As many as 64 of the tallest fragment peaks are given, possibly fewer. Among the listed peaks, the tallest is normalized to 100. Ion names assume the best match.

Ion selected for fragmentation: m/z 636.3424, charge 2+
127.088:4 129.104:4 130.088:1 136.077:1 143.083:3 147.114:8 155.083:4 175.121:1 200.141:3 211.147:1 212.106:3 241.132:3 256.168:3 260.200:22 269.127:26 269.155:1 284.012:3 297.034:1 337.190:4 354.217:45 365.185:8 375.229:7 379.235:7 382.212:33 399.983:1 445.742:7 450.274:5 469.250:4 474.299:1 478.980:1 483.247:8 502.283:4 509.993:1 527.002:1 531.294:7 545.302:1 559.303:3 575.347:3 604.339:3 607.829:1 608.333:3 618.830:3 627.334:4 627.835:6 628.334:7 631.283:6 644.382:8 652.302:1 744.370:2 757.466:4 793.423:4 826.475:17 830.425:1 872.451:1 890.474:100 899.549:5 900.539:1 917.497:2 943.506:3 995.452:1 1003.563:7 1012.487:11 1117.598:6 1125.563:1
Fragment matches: {"y1 +K": 147.114, "y2 +I": 260.200, "y3 +D": 375.229, "y4 +V": 474.299, "y5 +T": 575.347, "y7 +M[Oxidation]A": 793.423, "y8 +P": 890.474, "y8²⁺": 445.742, "y9 +L": 1003.563, "y9²⁺": 502.283, "y10 +N": 1117.598, "y10²⁺": 559.303, "y11²⁺ +P": 607.829, "b2 +GP": 155.083, "b3 +N": 269.127, "b4 +L": 382.212, "b10": 1012.487, "b11 +I": 1125.563, "y1-H2O": 129.104, "y1-NH3": 130.088, "y8-CH4SO": 826.475, "y8-H2O": 872.451, "b4-NH3": 365.185, "b10-NH3": 995.452, "a2": 127.088, "a3": 241.132, "a4": 354.217, "p-H2O²⁺": 627.334, "p-NH3²⁺": 627.835, "internal LP": 211.147, "internal PN": 212.106, "internal PM[Oxidation]ATVD": 631.283, "p-NH3²⁺ isotope": 628.334}
Peptide matches: {"GPNLPM[Oxidation]ATVDIK": "very high"}
Calculated mass: 1270.6591 Da | Share of listed intensity explained: 79% | Source protein: Actin nucleation-promoting factor WASL (WASL, O00401) | Taxon: Homo sapiens | Neutral mass: 1270.670 Da | Stretches of unproven order: M6-A7

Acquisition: Origin (species): Homo sapiens. The technique used to fragment the peptides was HCD.